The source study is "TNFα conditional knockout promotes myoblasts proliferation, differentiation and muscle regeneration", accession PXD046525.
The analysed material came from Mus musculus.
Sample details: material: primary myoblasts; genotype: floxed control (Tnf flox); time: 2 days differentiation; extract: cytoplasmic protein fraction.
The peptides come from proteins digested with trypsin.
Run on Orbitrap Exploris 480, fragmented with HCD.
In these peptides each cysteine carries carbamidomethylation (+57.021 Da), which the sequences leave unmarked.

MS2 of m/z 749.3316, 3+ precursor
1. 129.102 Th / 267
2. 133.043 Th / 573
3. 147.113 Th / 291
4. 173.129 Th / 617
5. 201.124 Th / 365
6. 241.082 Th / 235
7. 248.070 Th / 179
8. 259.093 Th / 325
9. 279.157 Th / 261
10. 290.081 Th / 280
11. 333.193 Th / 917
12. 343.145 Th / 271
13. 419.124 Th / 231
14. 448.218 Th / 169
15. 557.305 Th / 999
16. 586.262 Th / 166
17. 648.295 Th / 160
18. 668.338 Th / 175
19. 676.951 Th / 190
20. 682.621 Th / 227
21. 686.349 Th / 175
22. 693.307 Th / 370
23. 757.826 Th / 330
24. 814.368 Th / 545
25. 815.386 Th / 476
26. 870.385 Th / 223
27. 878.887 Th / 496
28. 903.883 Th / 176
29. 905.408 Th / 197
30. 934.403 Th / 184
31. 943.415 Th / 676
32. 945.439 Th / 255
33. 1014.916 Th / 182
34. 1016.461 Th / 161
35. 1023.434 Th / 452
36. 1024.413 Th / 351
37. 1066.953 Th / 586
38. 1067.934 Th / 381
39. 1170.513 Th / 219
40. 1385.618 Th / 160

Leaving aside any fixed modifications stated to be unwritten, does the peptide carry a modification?
No, none to report.

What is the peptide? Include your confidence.
LSCEELESQHQQEAEDWK (99%)

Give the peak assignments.
129.102: y1-18; 133.043: C(cam) immonium; 147.113: y1; 173.129: a2; 201.124: b2; 241.082: internal-EE-18; 248.070: internal-SC; 259.093: internal-EE; 290.081: internal-CE; 333.193: y2; 343.145: b3-18; 419.124: internal-CEE; 448.218: y3; 648.295: y5; 682.621: y16^3+; 693.307: y11^2+; 757.826: y12^2+; 814.368: y13^2+; 870.385: y14-17^2+; 878.887: y14^2+; 905.408: y7; 934.403: y15-18^2+; 943.415: y15^2+; 1014.916: y16-17^2+; 1023.434: y16^2+; 1066.953: y17^2+; 1170.513: y9; 1385.618: y11